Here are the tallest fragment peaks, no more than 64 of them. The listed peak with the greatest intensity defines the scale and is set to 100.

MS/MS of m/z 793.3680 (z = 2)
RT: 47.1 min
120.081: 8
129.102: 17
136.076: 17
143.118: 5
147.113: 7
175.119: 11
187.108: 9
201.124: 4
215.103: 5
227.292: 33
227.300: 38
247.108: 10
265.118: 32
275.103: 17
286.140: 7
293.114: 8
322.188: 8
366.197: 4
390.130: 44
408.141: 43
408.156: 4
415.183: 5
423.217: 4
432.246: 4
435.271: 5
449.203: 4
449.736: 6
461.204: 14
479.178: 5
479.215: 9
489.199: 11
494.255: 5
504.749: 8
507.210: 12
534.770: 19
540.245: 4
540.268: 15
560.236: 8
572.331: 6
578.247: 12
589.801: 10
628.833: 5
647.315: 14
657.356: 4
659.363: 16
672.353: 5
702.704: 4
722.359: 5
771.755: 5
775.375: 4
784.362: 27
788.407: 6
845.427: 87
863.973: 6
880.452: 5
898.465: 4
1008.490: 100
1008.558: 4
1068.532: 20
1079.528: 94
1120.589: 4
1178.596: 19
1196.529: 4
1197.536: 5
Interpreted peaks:
mz,ion
120.08,Imm-F
136.08,Imm-Y
175.12,y(1)
187.11,DV-28 internal
215.10,DV internal
265.12,a(2)
275.10,b(2)-18
286.14,DVA internal
293.11,b(2)
322.19,y(2)
390.13,b(3)-18
408.14,b(3)
423.22,y(7)^2
435.27,y(3)
449.20,YDVA internal
479.22,a(4)
489.20,b(4)-18
504.75,y(8)^2
507.21,b(4)
540.27,y(9)^2
560.24,b(5)-18
572.33,y(4)
578.25,b(5)
589.80,y(10)^2
647.32,y(11)^2
659.36,y(5)
784.36,precursor-18^2
788.41,y(6)
845.43,y(7)
1008.49,y(8)
1079.53,y(9)
1178.60,y(10)
Candidate peptides:
1. EYDVAYGESHLFR	0.99
Elemental formula: C72H100N18O23
Calculated mass: 1584.7209 Da
Bonds covered: 11 of 12
Source protein: Collagen alpha-1(VI) chain (COL6A1, P12109)
Species: Homo sapiens

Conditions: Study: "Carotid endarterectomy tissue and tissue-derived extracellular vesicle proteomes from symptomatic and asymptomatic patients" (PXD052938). Species of origin: Homo sapiens. Protease for the digest: trypsin. The peptide ions were fragmented by HCD; the mass spectrometer was Orbitrap Exploris 480.